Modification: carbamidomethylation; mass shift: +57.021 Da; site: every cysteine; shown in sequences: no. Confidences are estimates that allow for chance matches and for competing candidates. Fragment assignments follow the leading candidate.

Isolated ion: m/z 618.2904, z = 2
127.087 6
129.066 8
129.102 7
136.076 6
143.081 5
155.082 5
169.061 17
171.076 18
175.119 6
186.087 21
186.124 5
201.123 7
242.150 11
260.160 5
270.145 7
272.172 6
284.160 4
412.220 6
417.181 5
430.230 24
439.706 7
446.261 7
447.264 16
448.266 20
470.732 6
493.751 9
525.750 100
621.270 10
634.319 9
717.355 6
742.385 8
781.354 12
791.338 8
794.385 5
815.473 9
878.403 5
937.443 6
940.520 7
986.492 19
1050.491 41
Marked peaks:
y1-H2O 129.102
P[+15.9949]G-CO internal 143.081
b2-NH3 169.061
P[+15.9949]G internal 171.076
b2 186.087
y2-H2O 242.150
y2 260.160
P[+15.9949]GV internal 270.145
y4-H2O 412.220
P[+15.9949]GVM[+15.9949] internal 417.181
y4 430.230
y10-CH4SO^2+ 493.751
y10^2+ 525.750
P[+15.9949]GVM[+15.9949]GF internal 621.270
y6 634.319
y7-CH4SO 717.355
y7 781.354
y9 937.443
y10-CH4SO 986.492
y10 1050.491
Peptide: GQP[+15.9949]GVM[+15.9949]GFP[+15.9949]GP[+15.9949]K (prob. 75%) / another sequence or form (prob. 25%)
Precursor neutral mass: 1234.566 Da

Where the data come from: The sample originates from Homo sapiens. The study characterizes the extracellular matrix of primary liver cancers (hepatocellular carcinoma and cholangiocarcinoma) by decellularizing tumor and adjacent liver tissue and profiling the matrix proteome, alongside mechanical testing. Tumor and adjacent non-tumor matrix scaffolds from patients were analyzed by label-free proteomics, some with repeat injections. The peptides come from proteins digested with trypsin. Instrument: Orbitrap Fusion Lumos; fragmentation: HCD.